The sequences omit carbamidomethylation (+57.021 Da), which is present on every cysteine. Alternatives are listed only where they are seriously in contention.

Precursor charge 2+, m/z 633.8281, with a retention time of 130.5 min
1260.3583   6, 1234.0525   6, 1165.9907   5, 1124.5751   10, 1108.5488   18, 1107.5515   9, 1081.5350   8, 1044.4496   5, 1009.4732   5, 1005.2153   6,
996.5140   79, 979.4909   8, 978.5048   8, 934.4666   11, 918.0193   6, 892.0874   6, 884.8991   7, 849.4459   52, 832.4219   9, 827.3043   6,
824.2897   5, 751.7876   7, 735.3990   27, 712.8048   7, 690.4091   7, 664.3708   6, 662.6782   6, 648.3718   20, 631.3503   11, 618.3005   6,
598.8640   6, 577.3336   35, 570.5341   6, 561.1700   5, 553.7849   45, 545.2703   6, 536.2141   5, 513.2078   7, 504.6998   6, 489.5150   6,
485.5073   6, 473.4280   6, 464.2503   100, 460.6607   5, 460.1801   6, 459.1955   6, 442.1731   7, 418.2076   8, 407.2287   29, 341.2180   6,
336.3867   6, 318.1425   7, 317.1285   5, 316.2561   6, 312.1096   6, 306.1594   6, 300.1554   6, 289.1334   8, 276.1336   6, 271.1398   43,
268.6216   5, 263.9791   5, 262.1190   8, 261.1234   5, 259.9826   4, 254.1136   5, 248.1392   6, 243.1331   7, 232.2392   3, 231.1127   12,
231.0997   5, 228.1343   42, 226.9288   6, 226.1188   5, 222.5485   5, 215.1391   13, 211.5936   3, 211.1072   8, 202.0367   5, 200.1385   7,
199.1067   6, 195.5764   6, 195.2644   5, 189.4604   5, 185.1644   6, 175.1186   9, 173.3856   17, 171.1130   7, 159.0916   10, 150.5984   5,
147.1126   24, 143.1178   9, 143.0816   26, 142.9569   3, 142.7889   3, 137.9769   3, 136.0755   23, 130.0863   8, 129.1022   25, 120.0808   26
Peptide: [Carbamyl]-VQFNSAIGPYK
Certainty: 80%
Labelled peaks: y4 464.25 | y9 996.51 | y8 849.45 | y10-H2O²⁺ 553.78 | b2 271.14 | y5 577.33 | y3 407.23 | y7 735.40 | b1 143.08 | imm F 120.08 | y1-H2O 129.10 | y1 147.11 | imm Y 136.08 | y6 648.37 | y6-NH3 631.35 | y10 1124.58 | y10-NH3 1107.55 | y8-NH3 832.42 | internal IG-CO 143.12 | y1-NH3 130.09 | y9-H2O 978.50 | y9-NH3 979.49 | internal FN 262.12 | b3 418.21 | internal IG 171.11 | internal GPY 318.14 | internal QF 276.13 | internal QF-CO 248.14 | b2-NH3 254.11 | internal PY 261.12

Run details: Recorded for this sample: organism: human gut microbiota; material: fecal microbes (stool). The protein sample was treated with trypsin for digestion. MS/MS on Orbitrap Fusion, fragmentation by HCD.